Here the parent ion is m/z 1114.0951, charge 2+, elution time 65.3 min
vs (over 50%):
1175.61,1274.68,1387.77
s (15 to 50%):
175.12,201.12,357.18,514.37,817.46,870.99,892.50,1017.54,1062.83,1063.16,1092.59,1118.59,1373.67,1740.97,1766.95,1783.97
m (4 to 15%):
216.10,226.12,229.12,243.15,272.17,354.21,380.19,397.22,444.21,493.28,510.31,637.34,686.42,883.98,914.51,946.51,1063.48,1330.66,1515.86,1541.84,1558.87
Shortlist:
#1 DIQSPGAK[Carbamyl]IVGTAEMGDIILR (0.90)
Theoretical neutral mass: 2226.1678 Da
Mass error: +3.5 ppm
Matched intensity: 70%
Backbone bonds with an ion: 14 of 20
Taxon: Candidatus Nitrospira
Precursor neutral mass: 2226.176 Da
Annotated peaks:
ion	m/z
y1	175.12
a2	201.12
QS internal	216.10
PGA internal	226.12
b2	229.12
AK[Carbamyl] internal	243.15
b3	357.18
PGAK[Carbamyl] internal	397.22
b4	444.21
PGAK[Carbamyl]I internal	510.31
y4	514.37
y6	686.42
y7	817.46
y17-17^2+	883.98
y17^2+	892.50
y8	946.51
y9	1017.54
y10	1118.59
y11	1175.61
y12	1274.68
y13	1387.77
y14-17	1541.84
y14	1558.87
y17-17	1766.95
y17	1783.97

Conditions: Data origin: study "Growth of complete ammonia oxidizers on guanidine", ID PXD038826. Sample from Candidatus Nitrospira inopinata. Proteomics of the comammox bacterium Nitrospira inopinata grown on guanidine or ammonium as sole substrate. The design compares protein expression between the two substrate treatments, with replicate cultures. Proteolysis was carried out with trypsin. Tandem mass spectra were obtained on Q Exactive HF by means of HCD fragmentation.